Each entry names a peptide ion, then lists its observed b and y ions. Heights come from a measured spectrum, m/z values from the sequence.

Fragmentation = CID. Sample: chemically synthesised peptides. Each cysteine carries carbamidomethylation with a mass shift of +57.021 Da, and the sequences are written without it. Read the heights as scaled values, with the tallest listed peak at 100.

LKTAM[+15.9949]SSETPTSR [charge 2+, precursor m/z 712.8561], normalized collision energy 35
242.186/27% "b2", 262.151/4% "y2", 343.234/11% "b3", 363.199/2% "y3", 389.190/1% "y7++", 414.271/7% "b4",
460.251/74% "y4", 483.234/1% "b9++", 506.224/4% "y9++", 561.299/73% "y5", 561.307/73% "b5", 582.284/1% "b11++",
592.267/4% "y11++", 648.339/15% "b6", 656.314/44% "y12++", 690.342/38% "y6", 735.371/3% "b7", 777.374/36% "y7",
864.406/93% "y8", 864.413/93% "b8", 965.461/32% "b9", 1011.441/34% "y9", 1062.514/1% "b10", 1082.478/42% "y10",
1163.561/5% "b11", 1183.526/100% "y11", 1250.593/6% "b12", 1311.621/1% "y12"

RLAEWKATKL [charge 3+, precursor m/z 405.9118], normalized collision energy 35
132.102/7% "y1", 171.118/1% "b3++", 181.126/1% "y3++", 260.197/4% "y2", 270.192/2% "b2", 280.692/2% "y5++",
328.679/18% "b5++", 341.230/13% "b3", 361.245/4% "y3", 373.732/100% "y6++", 392.727/3% "b6++", 428.245/3% "b7++",
432.282/17% "y4", 438.253/1% "y7++", 470.272/61% "b4", 478.769/2% "b8++", 530.313/1% "y9++", 542.817/24% "b9++",
560.377/5% "y5", 656.352/12% "b5", 746.456/1% "y6", 784.446/1% "b6", 855.484/1% "b7", 875.499/1% "y7",
946.536/1% "y8", 956.531/1% "b8"

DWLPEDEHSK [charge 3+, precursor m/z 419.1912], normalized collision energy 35
147.113/1% "y1", 186.106/1% "y3++", 234.145/2% "y2", 250.627/2% "y4++", 302.114/38% "b2", 308.140/1% "y5++",
371.204/1% "y3", 372.662/1% "y6++", 415.198/1% "b3", 421.188/1% "y7++", 477.730/100% "y8++", 500.246/1% "y4",
511.714/1% "b8++", 512.250/1% "b4", 555.230/1% "b9++", 570.770/1% "y9++", 615.273/5% "y5", 641.293/1% "b5",
744.316/3% "y6", 756.320/1% "b6", 841.369/1% "y7", 1022.421/1% "b8"

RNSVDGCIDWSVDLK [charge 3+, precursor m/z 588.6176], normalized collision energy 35
188.116/1% "y3++", 229.130/4% "b4++", 260.197/15% "y2", 271.151/4% "b2", 281.166/1% "y5++", 315.154/4% "b6++",
358.183/4% "b3", 374.205/14% "y6++", 375.224/28% "y3", 395.169/17% "b7++", 431.719/16% "y7++", 451.711/56% "b8++",
457.252/27% "b4", 474.292/35% "y4", 488.261/29% "y8++", 509.225/55% "b9++", 561.324/81% "y5", 568.276/45% "y9++",
572.279/40% "b5", 602.264/36% "b10++", 629.300/14% "b6", 645.780/32% "b11++", 654.300/14% "y11++", 695.314/22% "b12++",
703.835/9% "y12++", 747.351/57% "y13++", 747.404/57% "y6", 752.828/38% "b13++", 789.331/47% "b7", 804.372/6% "y14++",
809.370/33% "b14++", 862.430/100% "y7", 902.415/12% "b8", 975.515/13% "y8", 1017.442/9% "b9", 1135.545/1% "y9"

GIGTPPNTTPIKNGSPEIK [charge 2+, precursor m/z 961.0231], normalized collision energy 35
329.182/1% "b4", 389.239/1% "y3", 426.235/1% "b5", 486.292/7% "y4", 493.287/1% "y9++", 523.287/1% "b6",
541.814/1% "y10++", 573.324/1% "y5", 589.332/1% "b12++", 592.338/1% "y11++", 630.346/3% "y6", 637.330/1% "b7",
646.354/1% "b13++", 699.883/2% "y13++", 718.381/1% "b15++", 738.378/2% "b8", 744.389/4% "y7", 748.409/2% "y14++",
796.936/100% "y15++", 831.428/2% "b17++", 839.426/5% "b9", 847.460/3% "y16++", 872.484/4% "y8", 875.970/11% "y17++",
887.970/3% "b18++", 932.512/2% "y18++", 936.479/3% "b10", 985.568/1% "y9", 1049.563/1% "b11", 1082.620/16% "y10",
1177.658/2% "b12", 1183.668/4% "y11", 1284.716/2% "y12", 1291.700/1% "b13", 1348.722/1% "b14", 1398.759/1% "y13",
1435.754/6% "b15", 1495.812/4% "y14", 1532.807/1% "b16", 1592.864/8% "y15", 1661.849/2% "b17", 1750.933/1% "y17",
1774.933/1% "b18"